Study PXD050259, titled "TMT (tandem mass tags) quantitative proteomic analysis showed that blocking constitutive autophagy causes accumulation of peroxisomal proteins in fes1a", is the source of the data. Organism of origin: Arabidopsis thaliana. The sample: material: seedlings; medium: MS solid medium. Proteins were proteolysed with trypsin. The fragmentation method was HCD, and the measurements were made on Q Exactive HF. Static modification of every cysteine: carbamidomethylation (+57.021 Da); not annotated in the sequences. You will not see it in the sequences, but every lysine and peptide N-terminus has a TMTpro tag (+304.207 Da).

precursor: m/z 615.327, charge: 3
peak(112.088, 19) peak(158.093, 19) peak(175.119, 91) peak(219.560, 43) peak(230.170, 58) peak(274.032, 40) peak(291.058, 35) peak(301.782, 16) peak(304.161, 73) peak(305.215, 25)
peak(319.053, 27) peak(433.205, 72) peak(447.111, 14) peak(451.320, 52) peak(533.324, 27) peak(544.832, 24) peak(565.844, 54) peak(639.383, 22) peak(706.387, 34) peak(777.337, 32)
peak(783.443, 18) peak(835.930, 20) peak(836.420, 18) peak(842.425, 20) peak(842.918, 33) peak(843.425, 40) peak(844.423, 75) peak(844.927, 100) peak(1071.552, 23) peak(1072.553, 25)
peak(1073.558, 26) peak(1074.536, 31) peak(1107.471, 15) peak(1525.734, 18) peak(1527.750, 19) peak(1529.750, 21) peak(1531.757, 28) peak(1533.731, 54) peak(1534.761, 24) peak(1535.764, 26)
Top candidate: KNSEGATDEER
Probability: 0.99
Could also be: -
Chemical formula: C63[13C]14H128N18[15N]4O29; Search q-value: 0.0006; Observed mass: 1842.959 Da
Assignments: imm R-NH3 112.088, y1-NH3 158.093, y1 175.119, y2 304.161, cleaved tag 305.215, y3 433.205, b8++ 706.387, y7 777.337